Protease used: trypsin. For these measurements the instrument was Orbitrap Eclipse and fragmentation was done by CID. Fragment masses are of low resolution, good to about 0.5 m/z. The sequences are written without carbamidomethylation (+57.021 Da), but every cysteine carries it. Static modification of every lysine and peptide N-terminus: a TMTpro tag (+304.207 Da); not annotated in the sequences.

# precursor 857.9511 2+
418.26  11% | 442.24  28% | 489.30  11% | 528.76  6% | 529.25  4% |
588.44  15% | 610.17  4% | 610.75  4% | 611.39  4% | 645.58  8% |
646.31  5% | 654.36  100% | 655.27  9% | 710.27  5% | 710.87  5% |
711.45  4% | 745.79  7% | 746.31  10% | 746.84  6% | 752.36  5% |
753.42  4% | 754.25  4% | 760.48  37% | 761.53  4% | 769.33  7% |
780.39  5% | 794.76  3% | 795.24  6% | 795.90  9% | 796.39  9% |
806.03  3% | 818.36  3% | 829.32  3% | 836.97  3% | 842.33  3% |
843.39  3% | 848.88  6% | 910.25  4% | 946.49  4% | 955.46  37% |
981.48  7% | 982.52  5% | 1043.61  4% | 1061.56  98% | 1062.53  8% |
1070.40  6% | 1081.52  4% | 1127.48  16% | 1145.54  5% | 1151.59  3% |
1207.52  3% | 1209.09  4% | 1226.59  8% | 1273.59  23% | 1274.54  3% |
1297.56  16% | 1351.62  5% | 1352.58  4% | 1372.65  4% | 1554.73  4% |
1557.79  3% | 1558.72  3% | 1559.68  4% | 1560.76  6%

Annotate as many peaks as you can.
442.24	y4
654.36	y6 +PD
769.33	y7 +D
955.46	y9 +GE
1070.40	y10 +D
1127.48	y11 +G
1226.59	y12 +V
1297.56	y13 +A
418.26	b1 +L
489.30	b2 +A
588.44	b3 +V
645.58	b4 +G
760.48	b5 +D
946.49	b7 +GE
1061.56	b8 +D
1273.59	b10 +PD
1372.65	b11 +V
752.36	y7-NH3
1043.61	b8-H2O
655.27	y6 isotope
761.53	b5 isotope
1062.53	b8 isotope
1274.54	b10 isotope

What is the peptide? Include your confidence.
* LAVGDGEDPDVAPR - 99%

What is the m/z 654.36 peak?
Peak m/z 654.36 -> y6: the last 6 residues (PDVAPR), charge 1+.

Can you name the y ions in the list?
y4, y6, y7, y9, y10, y11, y12 and y13.

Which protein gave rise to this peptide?
Uncharacterized protein (KY5_3556c, A0A291QAU2), residues 123 to 136.

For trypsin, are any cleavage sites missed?
There are none.